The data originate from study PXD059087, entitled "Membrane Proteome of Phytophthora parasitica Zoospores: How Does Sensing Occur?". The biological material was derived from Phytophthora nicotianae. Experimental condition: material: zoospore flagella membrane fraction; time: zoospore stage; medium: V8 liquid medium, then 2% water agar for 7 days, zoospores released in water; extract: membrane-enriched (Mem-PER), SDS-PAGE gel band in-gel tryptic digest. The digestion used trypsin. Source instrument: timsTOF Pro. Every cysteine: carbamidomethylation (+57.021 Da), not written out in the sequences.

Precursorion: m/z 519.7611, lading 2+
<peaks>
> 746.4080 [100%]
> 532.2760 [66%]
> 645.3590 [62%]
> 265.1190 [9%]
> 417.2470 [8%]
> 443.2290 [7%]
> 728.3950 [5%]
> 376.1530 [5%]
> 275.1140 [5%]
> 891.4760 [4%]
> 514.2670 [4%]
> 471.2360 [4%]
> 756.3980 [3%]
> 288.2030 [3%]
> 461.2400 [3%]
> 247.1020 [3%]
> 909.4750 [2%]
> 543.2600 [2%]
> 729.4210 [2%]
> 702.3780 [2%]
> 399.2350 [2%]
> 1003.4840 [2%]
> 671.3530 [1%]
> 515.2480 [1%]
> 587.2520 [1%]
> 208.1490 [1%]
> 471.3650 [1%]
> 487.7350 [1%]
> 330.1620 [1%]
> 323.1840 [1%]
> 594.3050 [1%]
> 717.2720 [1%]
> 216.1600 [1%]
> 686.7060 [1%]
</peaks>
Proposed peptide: EYTLDEIR, confident, 99%
Formula: C45H71N11O17; Precursor error: +4.5 ppm; Explained intensity: 85%; Species: Phytophthora nicotianae; Precursor neutral mass: 1037.508 Da
Peaks accounted for:
265.1190	a2
288.2030	y2
323.1840	y5(2+)
376.1530	b3-H2O
399.2350	y3-H2O
417.2470	y3
514.2670	y4-H2O
515.2480	y4-NH3
532.2760	y4
645.3590	y5
728.3950	y6-H2O
746.4080	y6
909.4750	y7